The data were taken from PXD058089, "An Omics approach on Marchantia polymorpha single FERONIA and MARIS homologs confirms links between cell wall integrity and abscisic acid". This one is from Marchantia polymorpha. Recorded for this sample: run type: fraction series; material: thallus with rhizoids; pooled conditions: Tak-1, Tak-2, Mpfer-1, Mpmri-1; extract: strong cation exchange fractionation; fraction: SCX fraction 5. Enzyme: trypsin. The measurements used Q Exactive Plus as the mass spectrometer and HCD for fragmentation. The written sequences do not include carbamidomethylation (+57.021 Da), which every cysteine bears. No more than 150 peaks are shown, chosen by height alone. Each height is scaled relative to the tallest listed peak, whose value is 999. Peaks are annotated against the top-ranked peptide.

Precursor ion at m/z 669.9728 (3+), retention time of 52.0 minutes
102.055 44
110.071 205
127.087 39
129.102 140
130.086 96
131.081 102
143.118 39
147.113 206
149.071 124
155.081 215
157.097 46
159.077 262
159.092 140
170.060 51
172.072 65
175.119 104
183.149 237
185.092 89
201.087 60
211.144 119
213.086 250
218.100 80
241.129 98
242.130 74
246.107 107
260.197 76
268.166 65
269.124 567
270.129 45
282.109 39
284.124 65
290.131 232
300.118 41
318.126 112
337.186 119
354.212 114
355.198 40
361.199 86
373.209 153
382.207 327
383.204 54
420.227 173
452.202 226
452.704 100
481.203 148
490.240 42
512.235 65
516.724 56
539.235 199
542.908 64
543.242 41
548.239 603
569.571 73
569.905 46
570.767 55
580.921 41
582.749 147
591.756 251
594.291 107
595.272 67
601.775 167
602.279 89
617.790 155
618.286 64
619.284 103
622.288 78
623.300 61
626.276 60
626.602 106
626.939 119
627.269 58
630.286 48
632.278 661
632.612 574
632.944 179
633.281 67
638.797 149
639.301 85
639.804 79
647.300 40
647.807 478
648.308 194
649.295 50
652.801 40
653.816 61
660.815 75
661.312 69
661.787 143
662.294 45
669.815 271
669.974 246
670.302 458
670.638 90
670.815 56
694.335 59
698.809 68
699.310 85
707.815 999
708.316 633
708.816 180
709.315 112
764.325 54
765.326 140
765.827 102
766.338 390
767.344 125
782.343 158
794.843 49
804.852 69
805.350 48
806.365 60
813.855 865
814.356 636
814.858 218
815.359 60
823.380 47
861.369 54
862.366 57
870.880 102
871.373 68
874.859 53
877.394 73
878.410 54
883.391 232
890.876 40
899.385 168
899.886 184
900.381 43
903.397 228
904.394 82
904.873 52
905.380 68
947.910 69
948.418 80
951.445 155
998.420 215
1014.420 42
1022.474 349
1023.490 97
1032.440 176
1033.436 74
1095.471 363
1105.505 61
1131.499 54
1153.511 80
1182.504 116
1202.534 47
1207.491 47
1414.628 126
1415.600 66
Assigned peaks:
147.113 y1+
260.197 y2+
420.227 y3+
622.288 y5+
766.338 y7+
903.397 y8+
452.202 y8++
1032.440 y9+
516.724 y9++
1131.499 y10+
1202.534 y11+
601.775 y11++
1414.628 y13+
707.815 y13++
765.326 y14++
813.855 y15++
870.880 y16++
580.921 y16+++
899.385 y17++
947.910 y18++
632.278 y18+++
211.144 b2+
268.166 b3+
382.207 b4+
594.291 b6+
806.365 b8+
877.394 b9+
1105.505 b11+
794.843 b16++
874.859 b17++
129.102 y1-H2O+
130.086 y1-NH3+
1014.420 y9-H2O+
698.809 y13-H2O++
699.310 y13-NH3++
804.852 y15-H2O++
862.366 y16-NH3++
890.876 y17-NH3++
183.149 a2+
354.212 a4+
669.974 prec+++
269.124 internal PGN
284.124 internal PDA
481.203 internal PGNPD
512.235 internal PDAVE
595.272 internal PDPDAV
649.295 internal PDAVEH
102.055 imm(E)
110.071 imm(H)
270.129 internal PGN M+1
452.704 y8++ M+1
602.279 y11++ M+1
632.612 y18+++ M+1
632.944 y18+++ M+2
633.281 y18+++ M+3
670.302 prec+++ M+1
670.638 prec+++ M+2
708.316 y13++ M+1
708.816 y13++ M+2
709.315 y13++ M+3
765.827 y14++ M+1
767.344 y7+ M+1
805.350 y15-H2O++ M+1
814.356 y15++ M+1
814.858 y15++ M+2
815.359 y15++ M+3
899.886 y17++ M+1
900.381 y17++ M+2
904.394 y8+ M+1
948.418 y18++ M+1
1033.436 y9+ M+1
Proposed sequence: LPGNPDPDAVEHGSSDCLK, secure, 99%
Calculated mass: 2006.9004 Da
Bonds covered: 15 of 18
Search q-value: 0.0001
Precursor neutral mass: 2006.897 Da
Order not shown by the fragments: P7-D8, G13-S14, S15-D16
Likely also present: SASPDTYEEWR [z=2] - b2+ 159.077, y1+ 175.119, b3+ 246.107, y2+ 361.199, y3+ 490.240, y4+ 619.284, y5+ 782.343, y6+ 883.391, y7+ 998.420, y8+ 1095.471, y9+ 1182.504